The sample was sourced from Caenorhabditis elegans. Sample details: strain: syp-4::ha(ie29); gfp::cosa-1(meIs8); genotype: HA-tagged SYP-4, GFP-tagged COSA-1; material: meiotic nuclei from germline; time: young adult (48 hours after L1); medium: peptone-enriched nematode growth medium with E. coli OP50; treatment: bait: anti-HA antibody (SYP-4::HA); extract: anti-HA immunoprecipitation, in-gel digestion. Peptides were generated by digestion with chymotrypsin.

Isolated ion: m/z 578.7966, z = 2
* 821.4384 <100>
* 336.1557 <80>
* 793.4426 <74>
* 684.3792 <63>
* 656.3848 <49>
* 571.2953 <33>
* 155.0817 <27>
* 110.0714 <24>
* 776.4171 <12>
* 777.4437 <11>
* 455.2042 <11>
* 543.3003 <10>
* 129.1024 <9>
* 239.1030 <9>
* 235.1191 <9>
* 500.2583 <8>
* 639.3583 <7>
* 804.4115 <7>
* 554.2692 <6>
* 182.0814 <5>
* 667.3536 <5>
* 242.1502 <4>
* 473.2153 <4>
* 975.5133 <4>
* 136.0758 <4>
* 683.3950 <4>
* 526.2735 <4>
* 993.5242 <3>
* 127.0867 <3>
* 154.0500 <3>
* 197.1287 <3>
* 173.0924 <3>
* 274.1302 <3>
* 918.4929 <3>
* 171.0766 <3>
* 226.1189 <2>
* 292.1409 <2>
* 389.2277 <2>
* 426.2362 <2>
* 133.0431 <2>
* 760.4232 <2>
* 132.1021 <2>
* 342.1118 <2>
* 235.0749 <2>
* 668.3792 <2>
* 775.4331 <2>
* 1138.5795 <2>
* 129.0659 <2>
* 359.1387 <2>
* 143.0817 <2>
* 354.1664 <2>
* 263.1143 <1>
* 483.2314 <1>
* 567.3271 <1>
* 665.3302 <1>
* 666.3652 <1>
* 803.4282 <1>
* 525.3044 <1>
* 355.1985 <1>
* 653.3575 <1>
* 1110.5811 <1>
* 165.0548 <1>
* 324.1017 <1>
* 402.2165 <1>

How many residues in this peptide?
It contains 11 residues.

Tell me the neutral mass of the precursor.
It comes to 1155.579 Da, via (m/z − 1.00728) × 2.

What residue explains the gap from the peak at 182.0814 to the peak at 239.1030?
That is a gap of 57.0216, so it matches glycine (G) (residue mass 57.0215).

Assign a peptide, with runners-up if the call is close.
RSGAQAIHPGY
Conf.: firm, 99%

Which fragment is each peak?
* 182.0814 = y1
* 239.1030 = y2
* 336.1557 = y3
* 473.2153 = y4
* 500.2583 = b5
* 571.2953 = b6
* 684.3792 = b7
* 821.4384 = b8
* 918.4929 = b9
* 975.5133 = b10
* 455.2042 = y4-H2O
* 483.2314 = b5-NH3
* 554.2692 = b6-NH3
* 666.3652 = b7-H2O
* 667.3536 = b7-NH3
* 803.4282 = b8-H2O
* 804.4115 = b8-NH3
* 402.2165 = b8-H2O 2+
* 543.3003 = a6
* 656.3848 = a7
* 793.4426 = a8
* 127.0867 = internal PG-CO
* 129.0659 = internal GA
* 155.0817 = internal PG
* 235.1191 = internal HP
* 292.1409 = internal HPG
* 110.0714 = H immonium
* 136.0758 = Y immonium

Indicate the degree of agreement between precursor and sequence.
The calculated m/z comes out at 578.7965, for an error of +0.1 ppm.

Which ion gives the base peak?
The signal at m/z 821.4384 is annotated b8: the first 8 residues (RSGAQAIH), charge 1+.

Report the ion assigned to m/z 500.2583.
m/z: 500.2583 | Ion: b5 | Description: the first 5 residues (RSGAQ), charge 1+